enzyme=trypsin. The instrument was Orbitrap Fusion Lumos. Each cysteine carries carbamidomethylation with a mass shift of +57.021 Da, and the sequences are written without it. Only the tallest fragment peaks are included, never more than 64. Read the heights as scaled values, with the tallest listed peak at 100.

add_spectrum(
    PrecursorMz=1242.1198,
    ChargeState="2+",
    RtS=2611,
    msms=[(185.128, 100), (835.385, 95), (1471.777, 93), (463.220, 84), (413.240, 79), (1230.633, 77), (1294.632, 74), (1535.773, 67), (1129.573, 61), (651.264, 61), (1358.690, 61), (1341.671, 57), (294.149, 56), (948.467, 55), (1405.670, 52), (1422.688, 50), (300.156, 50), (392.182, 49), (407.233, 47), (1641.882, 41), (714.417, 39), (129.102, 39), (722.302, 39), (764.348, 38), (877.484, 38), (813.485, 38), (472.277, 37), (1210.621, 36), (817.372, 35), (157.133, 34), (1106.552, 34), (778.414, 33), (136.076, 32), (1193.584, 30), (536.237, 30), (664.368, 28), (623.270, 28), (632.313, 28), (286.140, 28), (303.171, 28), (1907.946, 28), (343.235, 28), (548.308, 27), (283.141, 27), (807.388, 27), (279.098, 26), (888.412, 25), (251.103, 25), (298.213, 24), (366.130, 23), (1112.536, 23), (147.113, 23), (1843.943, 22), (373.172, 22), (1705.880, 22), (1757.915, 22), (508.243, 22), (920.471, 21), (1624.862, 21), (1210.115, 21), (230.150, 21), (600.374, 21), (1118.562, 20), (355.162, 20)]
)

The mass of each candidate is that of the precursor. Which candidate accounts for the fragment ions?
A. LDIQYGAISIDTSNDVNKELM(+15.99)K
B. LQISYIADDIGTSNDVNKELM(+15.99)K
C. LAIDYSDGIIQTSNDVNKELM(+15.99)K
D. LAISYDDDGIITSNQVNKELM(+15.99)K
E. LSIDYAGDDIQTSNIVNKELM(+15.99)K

Answer: C (LAIDYSDGIIQTSNDVNKELM(+15.99)K). Matching the b and y ions to the spectrum gives 9 for A, 9 for B, 18 for C, 10 for D and 7 for E.

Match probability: 99%
Fragment matches:
  185.128 b2
  835.385 b8
  1471.777 y13-CH4SO
  463.220 int. AIDY
  413.240 b4
  1230.633 y11-CH4SO
  1294.632 y11
  1535.773 y13
  1358.690 y12-CH4SO
  294.149 y2
  948.467 b9
  1405.670 y12-NH3
  1422.688 y12
  300.156 int. AID
  392.182 int. IDY
  407.233 y3
  1641.882 y15-CH4SO
  714.417 y6-CH4SO
  129.102 y1-H2O
  877.484 y7
  813.485 y7-CH4SO
  472.277 y4-CH4SO
  1210.621 prec-CH4SO^2+i
  817.372 b8-H2O
  157.133 a2
  1106.552 y9
  778.414 y6
  136.076 Y immonium
  1193.584 y10
  664.368 y5
  286.140 int. DGI
  1907.946 y17
  343.235 y3-CH4SO
  807.388 a8
  279.098 int. DY
  251.103 int. YS
  298.213 b3
  366.130 int. DYS
  147.113 y1
  1843.943 y17-CH4SO
  373.172 int. SDGI
  1705.880 y15
  920.471 a9
  1210.115 prec-CH4SO^2
  230.150 y2-CH4SO
  600.374 y5-CH4SO